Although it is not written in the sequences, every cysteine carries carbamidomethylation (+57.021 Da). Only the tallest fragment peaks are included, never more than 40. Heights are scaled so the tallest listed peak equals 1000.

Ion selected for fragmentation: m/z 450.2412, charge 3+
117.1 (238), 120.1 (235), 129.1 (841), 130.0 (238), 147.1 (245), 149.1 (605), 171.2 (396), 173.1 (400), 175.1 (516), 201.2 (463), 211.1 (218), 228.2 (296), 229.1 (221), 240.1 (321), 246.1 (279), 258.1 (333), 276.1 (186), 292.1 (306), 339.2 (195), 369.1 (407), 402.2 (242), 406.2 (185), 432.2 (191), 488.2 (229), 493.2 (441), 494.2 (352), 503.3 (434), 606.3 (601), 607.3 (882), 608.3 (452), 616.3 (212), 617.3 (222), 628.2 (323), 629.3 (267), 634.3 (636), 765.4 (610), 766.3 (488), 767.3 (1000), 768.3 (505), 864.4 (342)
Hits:
- VQEQVMMTVKR 99%
Mods: none
Formula: C56H101N17O17S2
Mass error: +1.1 ppm
Share of listed intensity explained: 25%
Protein: Plakophilin-1 (PKP1, Q13835)
Organism: Homo sapiens
Precursor neutral mass: 1347.702 Da
Residues the ladder does not order: V1-Q2, E3-Q4, V9-K10
Fragment ions:
y1	175.1
y3	402.2
y4	503.3
y5	634.3
y6	765.4
y7	864.4
b2	228.2
b2-NH3	211.1
b3-H2O	339.2
y8-NH3^2 or y8-H2O^2	488.2
y10-H2O^2 or y5-H2O	616.3

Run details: Taxon: Homo sapiens. Recorded for this sample: material: cervical cytology cells (ThinPrep liquid-based sample); method: Orbitrap Fusion Lumos, DDA. Cleavage enzyme: trypsin. Fragments were measured at unit resolution, so match them within 0.5 m/z.